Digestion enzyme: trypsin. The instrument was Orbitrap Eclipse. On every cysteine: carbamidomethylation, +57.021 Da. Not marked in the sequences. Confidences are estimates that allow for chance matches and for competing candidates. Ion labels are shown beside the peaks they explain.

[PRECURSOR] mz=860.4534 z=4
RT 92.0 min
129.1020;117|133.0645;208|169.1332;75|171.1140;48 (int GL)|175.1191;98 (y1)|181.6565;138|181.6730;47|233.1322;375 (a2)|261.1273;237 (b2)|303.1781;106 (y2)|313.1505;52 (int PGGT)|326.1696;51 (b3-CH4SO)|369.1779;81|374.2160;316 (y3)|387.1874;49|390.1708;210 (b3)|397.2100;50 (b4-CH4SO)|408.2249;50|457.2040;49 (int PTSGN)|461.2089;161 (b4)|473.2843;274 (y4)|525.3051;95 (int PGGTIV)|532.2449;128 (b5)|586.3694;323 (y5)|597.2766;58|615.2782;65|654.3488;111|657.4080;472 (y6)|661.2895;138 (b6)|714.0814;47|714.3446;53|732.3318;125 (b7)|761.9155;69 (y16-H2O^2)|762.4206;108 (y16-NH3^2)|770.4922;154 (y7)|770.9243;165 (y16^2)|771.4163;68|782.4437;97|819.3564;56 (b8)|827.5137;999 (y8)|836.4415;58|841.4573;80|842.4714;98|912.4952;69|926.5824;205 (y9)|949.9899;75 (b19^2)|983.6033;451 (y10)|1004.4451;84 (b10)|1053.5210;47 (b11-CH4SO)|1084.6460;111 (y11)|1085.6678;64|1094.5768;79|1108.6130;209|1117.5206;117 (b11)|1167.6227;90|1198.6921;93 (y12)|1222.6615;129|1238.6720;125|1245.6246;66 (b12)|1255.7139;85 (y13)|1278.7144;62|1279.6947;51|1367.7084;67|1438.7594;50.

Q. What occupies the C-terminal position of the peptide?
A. Arginine, R.

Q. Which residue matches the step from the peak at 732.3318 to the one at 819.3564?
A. Spacing 87.0246 -> serine (S), residue mass 87.0320.

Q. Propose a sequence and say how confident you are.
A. M(+15.99)IEAAEASGQLKPGGTIVEPTSGNTGVGLALVAQR, 0.99

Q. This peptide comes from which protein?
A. Probable cystathionine beta-synthase Rv1077 (cbs, P9WP51), residues 51 to 85.